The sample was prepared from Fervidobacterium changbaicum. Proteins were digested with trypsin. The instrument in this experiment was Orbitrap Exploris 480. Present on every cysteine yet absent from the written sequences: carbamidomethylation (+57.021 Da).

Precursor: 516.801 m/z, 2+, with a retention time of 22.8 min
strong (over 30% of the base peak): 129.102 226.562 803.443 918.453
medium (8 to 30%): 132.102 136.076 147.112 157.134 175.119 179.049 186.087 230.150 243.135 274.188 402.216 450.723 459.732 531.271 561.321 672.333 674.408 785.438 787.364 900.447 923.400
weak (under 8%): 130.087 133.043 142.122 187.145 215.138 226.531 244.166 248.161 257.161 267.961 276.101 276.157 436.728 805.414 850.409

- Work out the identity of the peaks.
  * 129.102 = y1-H2O
* 130.087 = y1-NH3
* 147.112 = y1
* 230.150 = b2
* 248.161 = y2
* 561.321 = y5
* 674.408 = y6
* 785.438 = b7
* 803.443 = y7

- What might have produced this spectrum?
  TKELAELTK, probability 99%

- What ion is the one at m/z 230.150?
  m/z 230.150 is assigned as b2, that is, the first 2 residues (TK), charge 1+.

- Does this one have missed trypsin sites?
  Missed cleavages: 1; C-terminal to K2.

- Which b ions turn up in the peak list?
  b2 and b7.

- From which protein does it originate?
  Bifunctional protein FolD (folD, A0ABX5QSU6), residues 184 to 192.